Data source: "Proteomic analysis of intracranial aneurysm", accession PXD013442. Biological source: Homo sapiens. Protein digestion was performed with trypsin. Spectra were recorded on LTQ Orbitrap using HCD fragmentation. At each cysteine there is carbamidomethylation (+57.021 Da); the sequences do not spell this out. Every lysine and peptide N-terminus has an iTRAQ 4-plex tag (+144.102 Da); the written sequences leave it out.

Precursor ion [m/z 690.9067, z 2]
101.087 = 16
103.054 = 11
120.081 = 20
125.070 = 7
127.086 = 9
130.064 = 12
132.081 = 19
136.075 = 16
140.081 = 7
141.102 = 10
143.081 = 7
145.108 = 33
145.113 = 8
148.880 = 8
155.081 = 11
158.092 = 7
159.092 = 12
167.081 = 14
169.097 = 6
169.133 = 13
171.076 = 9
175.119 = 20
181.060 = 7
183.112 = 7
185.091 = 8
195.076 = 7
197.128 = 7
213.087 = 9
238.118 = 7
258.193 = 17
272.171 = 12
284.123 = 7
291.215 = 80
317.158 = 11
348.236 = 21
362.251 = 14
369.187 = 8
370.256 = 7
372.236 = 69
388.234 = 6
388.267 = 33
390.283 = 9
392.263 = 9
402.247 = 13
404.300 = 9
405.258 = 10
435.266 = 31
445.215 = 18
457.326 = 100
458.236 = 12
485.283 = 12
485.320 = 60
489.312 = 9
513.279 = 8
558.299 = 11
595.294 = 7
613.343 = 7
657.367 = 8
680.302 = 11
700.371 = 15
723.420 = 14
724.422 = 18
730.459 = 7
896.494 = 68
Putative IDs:
1) LNIPVSQVNPR: high
Modifications: only the fixed ones | Monoisotopic mass: 1379.8007 Da | Mass error: -1.3 ppm | Intensity explained: 40% | Neutral mass: 1379.799 Da | Stretches of unproven order: P4-V5, V8-N9
Fragment assignments: 145.108 = intact tag; 158.092 = y1-NH3; 175.119 = y1; 258.193 = b1; 272.171 = y2; 369.187 = y3-NH3; 372.236 = b2; 457.326 = a3; 485.283 = y4; 485.320 = b3; 613.343 = y5; 700.371 = y6; 896.494 = y8